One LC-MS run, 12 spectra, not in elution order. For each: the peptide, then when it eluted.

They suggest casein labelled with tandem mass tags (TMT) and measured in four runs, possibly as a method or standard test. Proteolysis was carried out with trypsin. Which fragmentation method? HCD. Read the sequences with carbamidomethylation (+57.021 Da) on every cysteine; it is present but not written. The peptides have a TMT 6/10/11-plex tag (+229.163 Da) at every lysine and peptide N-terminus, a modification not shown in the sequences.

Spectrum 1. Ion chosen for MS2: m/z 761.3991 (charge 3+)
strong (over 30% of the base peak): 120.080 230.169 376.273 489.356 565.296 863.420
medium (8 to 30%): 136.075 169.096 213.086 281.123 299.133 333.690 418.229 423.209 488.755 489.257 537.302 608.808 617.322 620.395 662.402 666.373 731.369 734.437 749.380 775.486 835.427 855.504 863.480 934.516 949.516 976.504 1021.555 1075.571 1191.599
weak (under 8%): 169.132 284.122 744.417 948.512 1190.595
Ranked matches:
* MGFPSNIVDSAAENMIK (near certain, 99%)
Labelled peaks: b6+ = 863.420, b3+ = 565.296, y1+ = 376.273, intact tag = 230.169, y2+ = 489.356, imm(F) = 120.080, b7+ = 976.504, y4+ = 734.437, y3+ = 620.395, b5-H2O+ = 731.369, a3+ = 537.302, b5+ = 749.380, y6+ = 934.516, a6+ = 835.427, b2+ = 418.229, y5+ = 863.480, int PSN-H2O = 281.123, a7+ 13C = 949.516, b9+ 13C = 1191.599, b8+ = 1075.571, int PSN = 299.133, a7+ = 948.512, b9+ = 1190.595
Elution time: 27.1 minutes

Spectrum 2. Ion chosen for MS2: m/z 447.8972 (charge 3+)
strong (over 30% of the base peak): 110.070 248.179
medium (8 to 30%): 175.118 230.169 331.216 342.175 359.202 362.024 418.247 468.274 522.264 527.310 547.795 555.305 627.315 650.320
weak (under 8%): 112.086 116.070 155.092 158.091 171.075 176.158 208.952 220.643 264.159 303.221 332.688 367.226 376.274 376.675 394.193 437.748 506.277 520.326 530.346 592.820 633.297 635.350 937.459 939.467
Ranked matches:
* TSHHQYPSR (near certain, 99%)
Labelled peaks: imm(H) = 110.070, b3+ = 555.305, intact tag = 230.169, y5+ = 650.320, b1+ = 331.216, a3+ = 527.310, b2+ = 418.247, y1+ = 175.118, y4+ = 522.264, y3+ = 359.202, y3-NH3+ = 342.175, y6++ = 394.193, y1-NH3+ = 158.091, a1+ = 303.221, y5-NH3+ = 633.297, imm(R-NH3) = 112.086
Elution time: 7.0 minutes

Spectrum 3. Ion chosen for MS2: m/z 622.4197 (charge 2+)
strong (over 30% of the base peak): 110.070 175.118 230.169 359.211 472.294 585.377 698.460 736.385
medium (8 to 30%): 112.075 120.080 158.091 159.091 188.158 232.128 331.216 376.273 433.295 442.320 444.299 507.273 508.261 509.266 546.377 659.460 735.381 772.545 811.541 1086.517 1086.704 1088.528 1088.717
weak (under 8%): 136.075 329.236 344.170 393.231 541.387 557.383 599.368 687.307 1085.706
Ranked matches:
* ELILLGK (very likely, 90%)
Labelled peaks: intact tag = 230.169, b2+ = 472.294, b3+ = 585.377, b1+ = 359.211, b4+ = 698.460, y1+ = 376.273, y2+ = 433.295, y3+ = 546.377, y4+ = 659.460, a1+ = 331.216, a2+ = 444.299, y5+ = 772.545, b5+ = 811.541, a3+ = 557.383
Elution time: 22.6 minutes

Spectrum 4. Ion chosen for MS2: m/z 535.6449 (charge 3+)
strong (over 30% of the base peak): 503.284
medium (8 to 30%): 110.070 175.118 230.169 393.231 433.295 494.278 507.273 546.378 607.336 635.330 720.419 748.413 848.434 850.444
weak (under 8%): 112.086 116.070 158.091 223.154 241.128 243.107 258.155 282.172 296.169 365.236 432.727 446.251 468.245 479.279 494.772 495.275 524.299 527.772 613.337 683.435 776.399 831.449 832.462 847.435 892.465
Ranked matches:
* YTPPPHHLGK (very likely, 95%)
Labelled peaks: imm(H) = 110.070, intact tag = 230.169, b2+ = 494.278, y2+ = 433.295, y3+ = 546.378, b1+ = 393.231, a1+ = 365.236, y4+ = 683.435
Elution time: 9.6 minutes

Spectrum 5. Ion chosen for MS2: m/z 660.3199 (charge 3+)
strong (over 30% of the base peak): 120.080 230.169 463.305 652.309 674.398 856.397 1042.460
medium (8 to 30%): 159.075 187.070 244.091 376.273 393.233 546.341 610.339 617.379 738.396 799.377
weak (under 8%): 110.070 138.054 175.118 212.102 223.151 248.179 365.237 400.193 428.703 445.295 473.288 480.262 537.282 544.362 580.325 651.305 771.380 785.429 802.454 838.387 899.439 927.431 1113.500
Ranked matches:
* YSGDFGADAQGAM[+15.9949]SK (near certain, 99%)
Labelled peaks: b4+ = 652.309, intact tag = 230.169, imm(F) = 120.080, b6+ = 856.397, y2+ = 463.305, y5-CH4SO+ = 674.398, b8+ = 1042.460, y1+ = 376.273, y3-CH4SO+ = 546.341, b5+ = 799.377, y4-CH4SO+ = 617.379, y5+ = 738.396, int AD-CO = 159.075, int GAD = 244.091, int AD = 187.070, y3+ = 610.339, b1+ = 393.233, b7+ = 927.431, a5+ = 771.380, a7+ = 899.439, b2+ = 480.262, y2-H2O+ = 445.295, b3+ = 537.282, b9+ = 1113.500, y2-H2O++ = 223.151, a1+ = 365.237, y6-CH4SO+ = 802.454, b6-H2O+ = 838.387
Elution time: 14.4 minutes

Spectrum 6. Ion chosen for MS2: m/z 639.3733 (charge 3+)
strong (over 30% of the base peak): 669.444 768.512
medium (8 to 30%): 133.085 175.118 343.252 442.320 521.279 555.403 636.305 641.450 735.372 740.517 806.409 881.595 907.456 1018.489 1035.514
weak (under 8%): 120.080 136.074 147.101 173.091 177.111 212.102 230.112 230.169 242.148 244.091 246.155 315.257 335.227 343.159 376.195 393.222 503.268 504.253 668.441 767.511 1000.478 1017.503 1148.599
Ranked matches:
* IVLNVIQTAVDQFAR (near certain, 99%)
Labelled peaks: b4+ = 669.444, b5+ = 768.512, b3+ = 555.403, y4+ = 521.279, y8+ = 907.456, b2+ = 442.320, y9+ = 1035.514, y6+ = 735.372, y7+ = 806.409, y5+ = 636.305, b1+ = 343.252, b6+ = 881.595, y1+ = 175.118, a5+ = 740.517, y9-NH3+ = 1018.489, a4+ = 641.450, intact tag = 230.169, y9-H2O+ = 1017.503, int QT-H2O = 212.102, int DQ = 244.091, y4-NH3+ = 504.253, a1+ = 315.257, y3+ = 393.222, y3-NH3+ = 376.195, y4-H2O+ = 503.268, int TA = 173.091, y2+ = 246.155, int IQ = 242.148, y10+ = 1148.599, int VDQ = 343.159, imm(F) = 120.080, int QT = 230.112
Elution time: 43.3 minutes

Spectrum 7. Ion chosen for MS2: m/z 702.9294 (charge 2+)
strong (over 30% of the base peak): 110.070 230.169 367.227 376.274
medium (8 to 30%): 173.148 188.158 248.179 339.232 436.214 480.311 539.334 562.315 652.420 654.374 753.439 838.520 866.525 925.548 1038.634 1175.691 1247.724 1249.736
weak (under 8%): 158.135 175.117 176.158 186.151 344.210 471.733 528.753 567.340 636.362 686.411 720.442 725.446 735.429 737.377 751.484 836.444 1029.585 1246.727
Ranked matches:
* HISSVLYK (near certain, 99%)
Labelled peaks: intact tag = 230.169, b1+ = 367.227, y1+ = 376.274, imm(H) = 110.070, y6+ = 925.548, b2+ = 480.311, y7+ = 1038.634, y2+ = 539.334, y5+ = 838.520, a1+ = 339.232, b4+ = 654.374, y3+ = 652.420, b5+ = 753.439, b6+ = 866.525, b5-H2O+ = 735.429, y4+ = 751.484, a5+ = 725.446, b3+ = 567.340, b7+ = 1029.585, b4-H2O+ = 636.362
Elution time: 13.6 minutes

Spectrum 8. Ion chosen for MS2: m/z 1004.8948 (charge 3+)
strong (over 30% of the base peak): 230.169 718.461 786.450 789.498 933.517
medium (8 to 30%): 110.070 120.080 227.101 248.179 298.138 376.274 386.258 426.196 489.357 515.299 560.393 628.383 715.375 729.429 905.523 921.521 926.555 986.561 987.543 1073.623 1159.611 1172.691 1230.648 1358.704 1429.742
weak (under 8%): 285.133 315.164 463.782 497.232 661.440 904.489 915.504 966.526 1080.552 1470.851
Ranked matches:
* GVEITGFPEAQALGLQVFHAGTALK (near certain, 99%)
Labelled peaks: b7+ = 933.517, y6+ = 789.498, y5+ = 718.461, intact tag = 230.169, b6+ = 786.450, imm(H) = 110.070, y1+ = 376.274, y7+ = 926.555, imm(F) = 120.080, a7+ = 905.523, y8+ = 1073.623, b4+ = 628.383, int PEAQ = 426.196, b3+ = 515.299, int PE = 227.101, b10+ = 1230.648, b9+ = 1159.611, b5+ = 729.429, int PEA = 298.138, y2+ = 489.357, b11+ = 1358.704, y3+ = 560.393, y9+ = 1172.691, b12+ = 1429.742, b2+ = 386.258, y12+ = 1470.851, y7++ = 463.782, y4+ = 661.440, int PEAQA = 497.232, int FH = 285.133, b7-H2O+ = 915.504
Elution time: 34.3 minutes

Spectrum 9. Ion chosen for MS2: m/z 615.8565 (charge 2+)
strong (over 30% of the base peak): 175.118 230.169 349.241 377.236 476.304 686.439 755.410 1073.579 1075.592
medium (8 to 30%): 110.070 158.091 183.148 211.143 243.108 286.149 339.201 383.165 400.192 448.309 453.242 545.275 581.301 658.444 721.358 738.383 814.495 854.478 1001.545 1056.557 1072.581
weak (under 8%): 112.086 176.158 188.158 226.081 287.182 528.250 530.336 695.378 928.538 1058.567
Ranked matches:
* FVPLQNQR (near certain, 99%)
Labelled peaks: b2+ = 476.304, b1+ = 377.236, y6+ = 755.410, intact tag = 230.169, a1+ = 349.241, y1+ = 175.118, b4+ = 686.439, y6-NH3+ = 738.383, y7+ = 854.478, int PLQ = 339.201, a2+ = 448.309, y3-NH3+ = 400.192, b5+ = 814.495, int QN = 243.108, int PL-CO = 183.148, int PLQN = 453.242, int PL = 211.143, a4+ = 658.444, y4+ = 545.275, int PLQNQ = 581.301, y2-NH3+ = 286.149, y1-NH3+ = 158.091, y4-NH3+ = 528.250, imm(R-NH3) = 112.086, b6+ = 928.538
Elution time: 15.0 minutes

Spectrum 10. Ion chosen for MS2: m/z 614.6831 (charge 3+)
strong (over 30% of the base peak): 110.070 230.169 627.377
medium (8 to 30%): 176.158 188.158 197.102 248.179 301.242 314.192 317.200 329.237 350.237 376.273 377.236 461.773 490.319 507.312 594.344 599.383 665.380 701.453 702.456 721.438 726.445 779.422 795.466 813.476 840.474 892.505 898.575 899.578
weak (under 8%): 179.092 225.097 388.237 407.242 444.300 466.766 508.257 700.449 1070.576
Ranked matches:
* FIHVSHLNASMK (near certain, 99%)
Labelled peaks: intact tag = 230.169, imm(H) = 110.070, b3+ = 627.377, b2+ = 490.319, y1+ = 376.273, y5+ = 779.422, b4+ = 726.445, b5+ = 813.476, b1+ = 377.236, y3+ = 594.344, y4+ = 665.380, b3++ = 314.192, y6+ = 892.505, int SH-CO = 197.102, b5-H2O+ = 795.466, y2+ = 507.312, a3+ = 599.383, b6-H2O++ = 466.766, int SH = 225.097, b5++ = 407.242
Elution time: 15.4 minutes

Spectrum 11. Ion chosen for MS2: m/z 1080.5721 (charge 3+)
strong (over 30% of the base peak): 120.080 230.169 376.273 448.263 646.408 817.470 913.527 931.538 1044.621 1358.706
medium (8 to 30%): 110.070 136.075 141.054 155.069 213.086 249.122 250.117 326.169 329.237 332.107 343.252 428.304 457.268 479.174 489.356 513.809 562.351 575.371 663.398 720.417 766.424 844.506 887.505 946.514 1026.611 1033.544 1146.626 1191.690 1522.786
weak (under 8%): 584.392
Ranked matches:
* VVFAPTSIFTDDFVIPDISEPGTWK (near certain, 99%)
Labelled peaks: y5+ = 817.470, b4+ = 646.408, y1+ = 376.273, intact tag = 230.169, y10+ = 1358.706, b7+ = 931.538, imm(F) = 120.080, b8+ = 1044.621, b7-H2O+ = 913.527, b3+ = 575.371, int PD = 213.086, y2+ = 562.351, b8-H2O+ = 1026.611, int FTDD = 479.174, y7+ = 1033.544, b2+ = 428.304, b6+ = 844.506, int TDD = 332.107, b9+ = 1191.690, b12+ = 1522.786, int FT = 249.122, int IPD = 326.169, y6+ = 946.514, b1+ = 329.237, y3+ = 663.398, y8+ = 1146.626, y4+ = 720.417
Elution time: 39.1 minutes

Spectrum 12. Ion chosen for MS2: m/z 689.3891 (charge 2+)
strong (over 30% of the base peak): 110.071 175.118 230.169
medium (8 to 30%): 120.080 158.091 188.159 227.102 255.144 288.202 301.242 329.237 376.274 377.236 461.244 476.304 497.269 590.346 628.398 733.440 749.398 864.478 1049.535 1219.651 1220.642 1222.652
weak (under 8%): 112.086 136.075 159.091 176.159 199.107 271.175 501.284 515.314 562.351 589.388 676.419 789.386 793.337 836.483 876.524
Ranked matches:
* VFLSGMPELR (near certain, 99%)
Labelled peaks: intact tag = 230.169, y1+ = 175.118, b1+ = 329.237, a1+ = 301.242, b2+ = 476.304, imm(F) = 120.080, b5+ = 733.440, y2+ = 288.202, y9+ = 1049.535, y1-NH3+ = 158.091, y4-NH3+ = 497.269, b6+ = 864.478, a6+ = 836.483, y7+ = 789.386, y2-NH3+ = 271.175, imm(R-NH3) = 112.086, b3+ = 589.388, b4+ = 676.419
Elution time: 23.6 minutes